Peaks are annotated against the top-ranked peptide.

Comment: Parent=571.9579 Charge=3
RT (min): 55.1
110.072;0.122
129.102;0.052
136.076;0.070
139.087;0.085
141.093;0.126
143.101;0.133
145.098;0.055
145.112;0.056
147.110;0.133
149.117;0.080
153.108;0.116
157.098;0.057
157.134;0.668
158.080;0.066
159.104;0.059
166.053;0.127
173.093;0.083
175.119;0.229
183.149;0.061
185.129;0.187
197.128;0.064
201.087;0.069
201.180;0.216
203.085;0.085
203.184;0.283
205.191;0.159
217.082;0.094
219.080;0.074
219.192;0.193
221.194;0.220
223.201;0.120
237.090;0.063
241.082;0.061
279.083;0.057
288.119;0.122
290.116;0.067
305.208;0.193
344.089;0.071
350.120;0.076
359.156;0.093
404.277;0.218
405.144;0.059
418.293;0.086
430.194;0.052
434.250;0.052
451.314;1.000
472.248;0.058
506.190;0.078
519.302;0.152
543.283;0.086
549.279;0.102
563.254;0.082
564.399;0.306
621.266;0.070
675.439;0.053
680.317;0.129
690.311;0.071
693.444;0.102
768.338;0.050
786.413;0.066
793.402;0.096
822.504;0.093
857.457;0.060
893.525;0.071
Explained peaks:
y1+ +K[+304.2054] 451.31
y2+ +L 564.40
y3+ +E 693.44
y4+ +E 822.50
y5+ +A 893.53
b2+ +AI 185.13
b5+ +TDA 472.25
b6+ +A 543.28
b7+ +M[+15.9949] 690.31
y3-H2O+ 675.44
a2+ 157.13
internal TDA 288.12
internal AAM[+15.9949] 290.12
internal AM[+15.9949]M 350.12
internal TDAA 359.16
internal DAAM[+15.9949] 405.14
ID: AITDAAM[+15.9949]MAEELK[+304.2054]
Estimated confidence: medium
Other possibilities: AITDAAMM[+15.9949]AEELK[+304.2054], very low
The site of the modification is ambiguous.
Measured neutral mass: 1712.852 Da

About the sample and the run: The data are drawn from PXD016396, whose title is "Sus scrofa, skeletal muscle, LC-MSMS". The origin of the sample is Sus scrofa domesticus. Sample details: run type: fraction series; strain: Duroc x Landrace x Large White crossbred; material: longissimus dorsi skeletal muscle; multiplexed diets: control (1.31% lysine), lysine deficiency (0.83% lysine), lysine rescue, pooled reference; fraction: 8. Enzymatic digestion was performed using trypsin. Instrument used: Orbitrap Fusion. Fragmentation used: HCD.